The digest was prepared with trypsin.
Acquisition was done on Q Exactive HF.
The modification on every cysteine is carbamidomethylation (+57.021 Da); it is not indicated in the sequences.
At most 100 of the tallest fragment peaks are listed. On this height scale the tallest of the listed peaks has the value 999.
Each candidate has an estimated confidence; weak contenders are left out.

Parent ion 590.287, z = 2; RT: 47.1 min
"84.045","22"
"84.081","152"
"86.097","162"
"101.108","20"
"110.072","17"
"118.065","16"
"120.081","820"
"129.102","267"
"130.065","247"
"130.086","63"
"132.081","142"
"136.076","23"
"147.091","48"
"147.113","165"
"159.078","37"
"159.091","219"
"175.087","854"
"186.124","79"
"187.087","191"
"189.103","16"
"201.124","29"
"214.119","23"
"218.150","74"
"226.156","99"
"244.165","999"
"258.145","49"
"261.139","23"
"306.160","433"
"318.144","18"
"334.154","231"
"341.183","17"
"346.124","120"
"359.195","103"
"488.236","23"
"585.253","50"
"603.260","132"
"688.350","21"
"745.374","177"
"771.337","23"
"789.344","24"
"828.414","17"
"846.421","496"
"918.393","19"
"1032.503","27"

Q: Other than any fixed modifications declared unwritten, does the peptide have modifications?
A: None.

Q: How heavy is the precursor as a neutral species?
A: Computed: 1178.559 Da. Method: (m/z − 1.00728) × 2.

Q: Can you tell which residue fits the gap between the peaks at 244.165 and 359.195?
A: Here the gap is 115.030, a match for aspartate (D) with its residue mass of 115.027.

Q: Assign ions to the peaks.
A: {"y1": 147.113, "y2": 244.165, "y3": 359.195, "y4": 488.236, "y6": 688.350, "y7": 745.374, "y8": 846.421, "y9": 1032.503, "b2": 334.154, "y1-H2O": 129.102, "y1-NH3": 130.086, "y2-H2O": 226.156, "y3-H2O": 341.183, "y8-H2O": 828.414, "b8-H2O": 918.393, "a2": 306.160, "TG internal": 159.078, "VT internal": 201.124, "TGV internal": 258.145, "TED internal": 346.124, "imm. E-H2O": 84.045, "imm. K-NH3": 84.081, "imm. K": 101.108, "imm. F": 120.081, "imm. W": 159.091}

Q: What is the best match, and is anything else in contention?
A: FWTGVTEDPK (prob. 99%)

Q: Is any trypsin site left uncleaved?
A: Missed sites: 0.

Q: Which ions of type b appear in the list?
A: b2.

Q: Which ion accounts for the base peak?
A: The peak at m/z 244.165 comes from y2, that is, the last 2 residues (PK), charge 1+.